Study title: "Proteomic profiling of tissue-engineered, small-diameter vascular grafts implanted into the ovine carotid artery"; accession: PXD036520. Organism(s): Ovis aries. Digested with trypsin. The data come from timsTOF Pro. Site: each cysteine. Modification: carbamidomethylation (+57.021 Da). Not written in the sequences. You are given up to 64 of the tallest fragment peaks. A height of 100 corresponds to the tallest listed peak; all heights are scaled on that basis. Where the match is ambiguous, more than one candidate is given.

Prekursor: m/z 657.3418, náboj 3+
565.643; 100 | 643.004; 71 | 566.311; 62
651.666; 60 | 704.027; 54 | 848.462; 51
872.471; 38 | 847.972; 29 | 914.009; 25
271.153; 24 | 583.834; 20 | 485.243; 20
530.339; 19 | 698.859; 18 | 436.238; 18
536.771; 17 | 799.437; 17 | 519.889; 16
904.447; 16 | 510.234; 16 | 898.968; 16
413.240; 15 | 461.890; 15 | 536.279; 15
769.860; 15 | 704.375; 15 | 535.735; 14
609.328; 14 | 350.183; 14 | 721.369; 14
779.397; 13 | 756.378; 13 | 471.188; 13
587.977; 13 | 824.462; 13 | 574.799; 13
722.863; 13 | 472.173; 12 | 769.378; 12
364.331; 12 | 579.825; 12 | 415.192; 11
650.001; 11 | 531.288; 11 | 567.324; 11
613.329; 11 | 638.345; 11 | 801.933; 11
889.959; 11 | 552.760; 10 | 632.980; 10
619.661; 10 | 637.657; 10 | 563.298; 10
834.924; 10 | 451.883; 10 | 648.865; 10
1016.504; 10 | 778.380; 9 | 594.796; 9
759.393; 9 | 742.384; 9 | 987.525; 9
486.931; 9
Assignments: no assignments
Assignment: no confident match
Precursor neutral mass: 1969.004 Da